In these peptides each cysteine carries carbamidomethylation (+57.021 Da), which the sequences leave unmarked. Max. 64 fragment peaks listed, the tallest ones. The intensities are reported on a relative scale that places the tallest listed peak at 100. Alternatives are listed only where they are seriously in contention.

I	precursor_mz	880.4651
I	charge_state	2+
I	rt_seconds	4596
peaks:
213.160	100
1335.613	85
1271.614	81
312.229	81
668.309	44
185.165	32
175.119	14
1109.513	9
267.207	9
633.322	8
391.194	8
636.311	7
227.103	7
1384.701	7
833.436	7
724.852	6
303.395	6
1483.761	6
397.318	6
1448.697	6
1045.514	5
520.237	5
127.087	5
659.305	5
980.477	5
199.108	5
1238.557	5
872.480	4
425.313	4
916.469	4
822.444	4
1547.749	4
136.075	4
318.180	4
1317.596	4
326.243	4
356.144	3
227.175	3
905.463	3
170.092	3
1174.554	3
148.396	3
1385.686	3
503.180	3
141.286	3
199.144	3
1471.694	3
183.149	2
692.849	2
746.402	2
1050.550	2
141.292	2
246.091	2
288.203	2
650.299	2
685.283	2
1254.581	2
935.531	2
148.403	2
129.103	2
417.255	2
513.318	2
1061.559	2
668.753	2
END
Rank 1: IVVIPEEM(+15.99)SILESER
Conf.: possible
Other possibilities: LVVIPEEM(+15.99)SILESER (possible)
I/L variants: identical fragment masses.
Neutral mass: 1758.916 Da
Fragment annotation (best match): 213.16 [b2]; 1335.61 [y11]; 1271.61 [y11-CH4SO]; 312.23 [b3]; 668.31 [y11++]; 185.17 [a2]; 175.12 [y1]; 1109.51 [y9]; 633.32 [y5]; 391.19 [y3]; 636.31 [y11-CH4SO++]; 227.10 [int. PE]; 1384.70 [y12-CH4SO]; 833.44 [y7]; 724.85 [y12++]; 1483.76 [y13-CH4SO]; 397.32 [a4]; 1448.70 [y12]; 1045.51 [y9-CH4SO]; 520.24 [y4]; 659.31 [y11-H2O++]; 980.48 [y8]; 199.11 [int. PE-CO]; 1238.56 [y10]; 425.31 [b4]; 916.47 [y8-CH4SO]; 1317.60 [y11-H2O]; 356.14 [int. PEE]; 227.18 [int. IL]; 1174.55 [y10-CH4SO]; 503.18 [int. PEEM(+15.99)]; 199.14 [int. VV]; 692.85 [y12-CH4SO++]; 746.40 [y6]

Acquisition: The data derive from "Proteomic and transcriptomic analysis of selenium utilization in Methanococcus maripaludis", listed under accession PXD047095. Sample species: Methanococcus maripaludis. Recorded for this sample: strain: JJ (DSM 2067); genome: CP026606; material: cells; medium: McSe medium. The protease used was trypsin. Instrument and fragmentation method: Q Exactive, HCD.